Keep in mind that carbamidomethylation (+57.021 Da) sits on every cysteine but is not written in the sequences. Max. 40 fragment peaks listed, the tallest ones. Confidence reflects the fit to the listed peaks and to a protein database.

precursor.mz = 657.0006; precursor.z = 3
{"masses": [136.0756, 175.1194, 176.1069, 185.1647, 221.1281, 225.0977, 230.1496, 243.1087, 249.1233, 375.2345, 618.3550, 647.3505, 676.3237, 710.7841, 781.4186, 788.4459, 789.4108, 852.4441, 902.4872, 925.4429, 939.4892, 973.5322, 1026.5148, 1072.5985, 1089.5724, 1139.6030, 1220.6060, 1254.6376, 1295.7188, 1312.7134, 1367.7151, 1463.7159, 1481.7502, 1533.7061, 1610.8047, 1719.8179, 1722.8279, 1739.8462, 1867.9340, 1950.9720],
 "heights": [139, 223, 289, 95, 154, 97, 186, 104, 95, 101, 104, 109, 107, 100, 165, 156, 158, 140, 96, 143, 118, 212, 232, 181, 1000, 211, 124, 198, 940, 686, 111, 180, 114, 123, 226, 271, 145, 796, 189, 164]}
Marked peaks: imm(Y) 136.0756; y1 175.1194; b2 230.1496; y3 375.2345; y5 618.3550; b12 2+ 676.3237; y6 781.4186; y8 939.4892; y9 1026.5148; y10 1139.6030; y11 1254.6376; y12 1367.7151; y13 1481.7502; y14 1610.8047; y15-NH3 1722.8279; y15 1739.8462; y16 1867.9340
Possible identities:
1. TKEENLDLSSAYKDSLR	0.99
PTMs: none | Elemental formula: C83H137N23O32 | Precursor error: -0.0 ppm | Explained intensity: 37% | Backbone bonds with an ion: 13 of 16 | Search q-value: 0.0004 | Source protein: Protein NDRG3 (NEMVEDRAFT_v1g208197, A7S803) | Organism: Nematostella vectensis

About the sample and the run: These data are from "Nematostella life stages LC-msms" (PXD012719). Sample source (organism): Nematostella vectensis. Digestion enzyme: trypsin. Which instrument? Q Exactive. Fragment m/z values are singly charged equivalents where a charge could be assigned, and as recorded otherwise.